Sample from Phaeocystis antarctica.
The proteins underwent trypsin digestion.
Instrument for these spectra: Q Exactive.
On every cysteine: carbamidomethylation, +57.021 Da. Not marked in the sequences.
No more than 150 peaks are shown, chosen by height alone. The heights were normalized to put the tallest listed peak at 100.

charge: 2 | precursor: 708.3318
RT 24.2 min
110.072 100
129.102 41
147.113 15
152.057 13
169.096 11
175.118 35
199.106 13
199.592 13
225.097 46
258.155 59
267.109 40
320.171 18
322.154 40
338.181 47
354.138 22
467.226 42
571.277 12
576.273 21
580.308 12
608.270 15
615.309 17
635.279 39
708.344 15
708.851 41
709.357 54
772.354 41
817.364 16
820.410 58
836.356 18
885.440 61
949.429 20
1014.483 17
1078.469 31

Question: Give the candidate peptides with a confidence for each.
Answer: ISHELSNPTDM[Oxidation]R
Reliability: 99%
Other candidates: none close

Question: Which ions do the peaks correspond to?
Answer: 175.118 y1 +R, 322.154 y2 +M[Oxidation], 635.279 y5 +PTD, 836.356 y7 +SN, 949.429 y8 +L, 1078.469 y9 +E, 608.270 y10^2+ +H, 338.181 b3 +ISH, 467.226 b4 +E, 580.308 b5 +L, 258.155 y2-CH4SO, 772.354 y7-CH4SO, 885.440 y8-CH4SO, 1014.483 y9-CH4SO, 576.273 y10-CH4SO^2+, 320.171 b3-H2O, 199.106 int(PT), 225.097 int(SH), 267.109 int(HE), 354.138 int(SHE), 110.072 immonium H

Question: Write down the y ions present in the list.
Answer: y1, y2, y5, y7, y8, y9 and y10.